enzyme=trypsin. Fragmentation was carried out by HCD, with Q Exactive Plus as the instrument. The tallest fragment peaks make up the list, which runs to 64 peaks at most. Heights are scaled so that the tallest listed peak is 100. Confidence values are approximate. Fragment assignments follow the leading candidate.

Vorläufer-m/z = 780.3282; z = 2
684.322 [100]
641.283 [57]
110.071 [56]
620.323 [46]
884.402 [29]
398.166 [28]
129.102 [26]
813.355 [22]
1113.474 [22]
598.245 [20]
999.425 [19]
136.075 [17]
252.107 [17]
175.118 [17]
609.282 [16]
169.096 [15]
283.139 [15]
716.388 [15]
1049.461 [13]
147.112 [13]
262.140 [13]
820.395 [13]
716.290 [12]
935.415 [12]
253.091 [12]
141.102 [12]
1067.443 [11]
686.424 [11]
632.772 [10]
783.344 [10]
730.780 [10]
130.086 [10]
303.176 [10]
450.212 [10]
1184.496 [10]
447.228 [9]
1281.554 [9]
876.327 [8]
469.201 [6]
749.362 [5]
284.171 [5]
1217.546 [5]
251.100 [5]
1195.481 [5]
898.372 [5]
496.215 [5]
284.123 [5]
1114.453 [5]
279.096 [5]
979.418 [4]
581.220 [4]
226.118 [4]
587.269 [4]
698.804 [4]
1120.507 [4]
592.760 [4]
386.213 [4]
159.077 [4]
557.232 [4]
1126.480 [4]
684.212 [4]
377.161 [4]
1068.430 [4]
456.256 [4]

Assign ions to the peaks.
- 175.12: y(1)
- 303.18: y(2)
- 450.21: y(3)
- 587.27: y(4)
- 684.32: y(5)
- 813.36: y(6)
- 884.40: y(7)
- 999.43: y(8)
- 1113.47: y(9)
- 557.23: y(9) 2+
- 1184.50: y(10)
- 592.76: y(10) 2+
- 1281.55: y(11)
- 641.28: y(11) 2+
- 698.80: y(12) 2+
- 279.10: b(2)
- 876.33: b(8)
- 386.21: y(3)-CH4SO
- 620.32: y(5)-CH4SO
- 749.36: y(6)-CH4SO
- 1120.51: y(10)-CH4SO
- 609.28: y(11)-CH4SO 2+
- 632.77: y(11)-NH3 2+
- 251.10: a(2)
- 141.10: int(PA-CO)
- 169.10: int(PA)
- 283.14: int(PAN)
- 284.12: int(DPA)
- 398.17: int(DPAN)
- 469.20: int(PANDA)
- 598.25: int(PANDAE)
- 110.07: imm(H)
- 136.08: imm(Y)

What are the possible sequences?
YDPANDAEPHM[Oxidation]QR
Confidence: 99%

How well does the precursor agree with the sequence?
The error is -3.3 ppm, given a calculated m/z of 780.3308.

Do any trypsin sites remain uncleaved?
None present.

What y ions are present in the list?
y1, y2, y3, y4, y5, y6, y7, y8, y9, y10, y11 and y12.

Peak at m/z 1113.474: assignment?
m/z 1113.474 = y(9); the last 9 residues (NDAEPHMQR), charge 1+.